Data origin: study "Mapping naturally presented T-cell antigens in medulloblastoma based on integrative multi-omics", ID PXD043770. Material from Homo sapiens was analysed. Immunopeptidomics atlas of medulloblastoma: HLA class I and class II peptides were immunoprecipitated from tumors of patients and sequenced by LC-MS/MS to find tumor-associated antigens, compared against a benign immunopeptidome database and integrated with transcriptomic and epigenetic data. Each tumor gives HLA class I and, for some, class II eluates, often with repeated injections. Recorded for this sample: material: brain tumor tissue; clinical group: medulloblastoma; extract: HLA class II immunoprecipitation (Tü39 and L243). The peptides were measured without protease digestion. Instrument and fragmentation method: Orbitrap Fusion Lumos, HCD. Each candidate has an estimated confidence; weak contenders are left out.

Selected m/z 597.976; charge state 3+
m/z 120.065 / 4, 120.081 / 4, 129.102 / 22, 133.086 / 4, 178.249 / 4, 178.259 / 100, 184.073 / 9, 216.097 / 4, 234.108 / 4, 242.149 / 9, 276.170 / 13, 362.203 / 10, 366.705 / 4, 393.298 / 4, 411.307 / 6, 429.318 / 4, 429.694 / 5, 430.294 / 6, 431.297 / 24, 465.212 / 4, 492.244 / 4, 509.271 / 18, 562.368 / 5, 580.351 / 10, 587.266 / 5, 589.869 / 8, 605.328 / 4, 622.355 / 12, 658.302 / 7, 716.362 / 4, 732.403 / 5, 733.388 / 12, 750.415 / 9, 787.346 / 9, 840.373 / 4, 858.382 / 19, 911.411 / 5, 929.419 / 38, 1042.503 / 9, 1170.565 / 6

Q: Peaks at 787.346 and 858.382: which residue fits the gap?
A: A gap of 71.036 fits alanine (A), residue mass 71.037.

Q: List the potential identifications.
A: DDEKVAEAALQIFKNT
Confidence: very strong
Lower-ranked matches: none

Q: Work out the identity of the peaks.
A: y1 120.07, imm F 120.08, y2-18 216.10, y2 234.11, int(LQ) 242.15, int(FK) 276.17, y3 362.20, y6-18^2 366.71, b8^2 429.69, b9^2 465.21, y4-17 492.24, y4 509.27, b5 587.27, y5-17 605.33, y5 622.36, b6 658.30, y6-18 732.40, y6-17 733.39, y6 750.42, b7 787.35, b8-18 840.37, b8 858.38, b9-18 911.41, b9 929.42, b10 1042.50, b11 1170.57

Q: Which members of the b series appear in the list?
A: b5, b6, b7, b8, b9, b10 and b11.